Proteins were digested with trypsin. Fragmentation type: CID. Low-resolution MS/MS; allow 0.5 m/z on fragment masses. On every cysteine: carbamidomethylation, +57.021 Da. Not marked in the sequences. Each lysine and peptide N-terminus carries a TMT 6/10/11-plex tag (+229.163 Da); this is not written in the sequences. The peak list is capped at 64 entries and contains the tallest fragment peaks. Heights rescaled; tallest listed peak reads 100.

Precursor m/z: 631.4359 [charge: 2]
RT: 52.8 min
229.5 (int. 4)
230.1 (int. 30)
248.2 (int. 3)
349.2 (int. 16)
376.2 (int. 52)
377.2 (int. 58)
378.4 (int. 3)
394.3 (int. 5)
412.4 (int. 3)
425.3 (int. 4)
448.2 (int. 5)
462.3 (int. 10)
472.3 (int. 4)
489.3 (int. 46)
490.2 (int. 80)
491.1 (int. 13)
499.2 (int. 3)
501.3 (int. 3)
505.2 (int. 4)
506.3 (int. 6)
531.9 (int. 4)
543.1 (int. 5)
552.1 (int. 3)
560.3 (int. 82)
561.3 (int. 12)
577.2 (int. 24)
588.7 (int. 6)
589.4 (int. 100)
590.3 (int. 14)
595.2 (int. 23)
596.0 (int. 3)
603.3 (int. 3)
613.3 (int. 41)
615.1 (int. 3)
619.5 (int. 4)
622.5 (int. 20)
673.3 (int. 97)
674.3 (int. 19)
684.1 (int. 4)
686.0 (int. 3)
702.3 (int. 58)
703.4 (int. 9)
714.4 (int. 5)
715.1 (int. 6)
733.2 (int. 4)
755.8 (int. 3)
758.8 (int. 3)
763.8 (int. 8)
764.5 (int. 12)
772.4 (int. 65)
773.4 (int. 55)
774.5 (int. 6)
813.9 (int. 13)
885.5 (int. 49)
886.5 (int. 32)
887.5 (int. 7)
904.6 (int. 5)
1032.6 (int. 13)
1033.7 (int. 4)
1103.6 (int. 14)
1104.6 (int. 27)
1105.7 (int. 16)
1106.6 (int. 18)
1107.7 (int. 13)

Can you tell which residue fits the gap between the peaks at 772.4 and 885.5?
The residue matching the gap of 113.1 is leucine or isoleucine (L/I), residue mass 113.1.

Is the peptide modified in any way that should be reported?
No modification to report.

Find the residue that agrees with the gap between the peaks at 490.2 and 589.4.
Gap 99.2: valine (V), residue mass 99.1.

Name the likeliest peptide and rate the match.
FLVIALK
Match probability: 99%

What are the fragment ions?
376.2: y1 +K; 489.3: y2 +L; 560.3: y3 +A; 673.3: y4 +I; 772.4: y5 +V; 885.5: y6 +L; 377.2: b1 +F; 490.2: b2 +L; 589.4: b3 +V; 702.3: b4 +I; 349.2: a1; 462.3: a2; 622.5: prec-H2O++; 378.4: b1 isotope; 491.1: b2 isotope; 590.3: b3 isotope; 674.3: y4 isotope; 703.4: b4 isotope

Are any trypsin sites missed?
Zero.

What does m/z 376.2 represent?
The signal at m/z 376.2 corresponds to y1, namely the last residue (K), charge 1+.

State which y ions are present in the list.
y1, y2, y3, y4, y5 and y6.

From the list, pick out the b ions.
b1, b2, b3 and b4.